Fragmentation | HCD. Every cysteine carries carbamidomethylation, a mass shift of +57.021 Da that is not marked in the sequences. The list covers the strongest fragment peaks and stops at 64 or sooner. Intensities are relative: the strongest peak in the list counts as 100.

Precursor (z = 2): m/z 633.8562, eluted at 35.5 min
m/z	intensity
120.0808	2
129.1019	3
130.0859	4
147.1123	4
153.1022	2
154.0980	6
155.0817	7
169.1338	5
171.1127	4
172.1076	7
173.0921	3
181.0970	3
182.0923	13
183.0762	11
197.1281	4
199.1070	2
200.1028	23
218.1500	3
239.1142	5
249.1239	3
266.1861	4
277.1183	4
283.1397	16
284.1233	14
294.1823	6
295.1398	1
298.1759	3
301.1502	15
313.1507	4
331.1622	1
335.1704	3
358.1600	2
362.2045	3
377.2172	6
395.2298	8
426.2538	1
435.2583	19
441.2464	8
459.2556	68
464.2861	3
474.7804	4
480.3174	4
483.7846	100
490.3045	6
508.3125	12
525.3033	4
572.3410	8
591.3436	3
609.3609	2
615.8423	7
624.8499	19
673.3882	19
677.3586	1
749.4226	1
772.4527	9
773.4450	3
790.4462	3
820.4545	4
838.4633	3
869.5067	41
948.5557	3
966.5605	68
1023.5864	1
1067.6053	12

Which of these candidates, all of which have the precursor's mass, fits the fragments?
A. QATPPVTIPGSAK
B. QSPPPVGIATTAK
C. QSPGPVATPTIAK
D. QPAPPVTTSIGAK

The answer is A.

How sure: 99%
Fragment annotation: 129.10: y1-H2O, 130.09: y1-NH3, 147.11: y1, 155.08: internal PG, 169.13: internal PV-CO, 171.11: internal TP-CO, 172.11: a2, 173.09: internal AT, 181.10: internal TP-H2O, 182.09: b2-H2O, 183.08: b2-NH3, 197.13: internal PV, 199.11: internal TP, 200.10: b2, 218.15: y2, 283.14: b3-H2O, 284.12: b3-NH3, 294.18: internal PPV, 298.18: internal PVT, 301.15: b3, 313.15: internal PGSA, 362.20: y4, 395.23: internal TPPV, 426.25: y9-H2O^2, 435.26: y9^2, 441.25: y5-H2O, 459.26: y5, 474.78: y10-H2O^2, 483.78: y10^2, 508.31: internal PPVTI, 525.30: y11-H2O^2, 572.34: y6, 624.85: precursor-H2O^2, 673.39: y7, 677.36: b7-H2O, 772.45: y8, 790.45: b8-H2O, 869.51: y9, 948.56: y10-H2O, 966.56: y10, 1067.61: y11